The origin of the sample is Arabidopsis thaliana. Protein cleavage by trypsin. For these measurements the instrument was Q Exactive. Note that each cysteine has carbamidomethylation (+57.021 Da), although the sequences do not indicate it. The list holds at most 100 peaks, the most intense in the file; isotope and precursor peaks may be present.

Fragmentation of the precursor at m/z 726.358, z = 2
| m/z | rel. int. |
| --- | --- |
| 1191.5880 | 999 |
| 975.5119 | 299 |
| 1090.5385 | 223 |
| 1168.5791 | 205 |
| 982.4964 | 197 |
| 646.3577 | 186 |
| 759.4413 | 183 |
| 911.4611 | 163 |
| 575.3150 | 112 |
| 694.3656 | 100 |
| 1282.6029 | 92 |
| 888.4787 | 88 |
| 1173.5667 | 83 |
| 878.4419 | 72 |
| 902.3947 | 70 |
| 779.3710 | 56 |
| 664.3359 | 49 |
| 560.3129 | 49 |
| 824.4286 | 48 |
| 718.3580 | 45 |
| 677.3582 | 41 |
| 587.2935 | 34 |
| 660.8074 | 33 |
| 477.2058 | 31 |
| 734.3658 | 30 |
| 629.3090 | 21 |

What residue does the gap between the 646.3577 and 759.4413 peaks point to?
Taking the difference yields 113.0836, in agreement with leucine or isoleucine (L/I), residue mass 113.0841.

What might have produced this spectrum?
{"IM[Oxidation]TDSELATDLAR": "very high"}

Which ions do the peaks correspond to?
{"477.2058": "b(4)", "575.3150": "y(5)", "587.2935": "y(11)-H2O^2", "646.3577": "y(6)", "660.8074": "y(12)-H2O^2", "759.4413": "y(7)", "888.4787": "y(8)", "975.5119": "y(9)", "1090.5385": "y(10)", "1173.5667": "y(11)-H2O", "1191.5880": "y(11)"}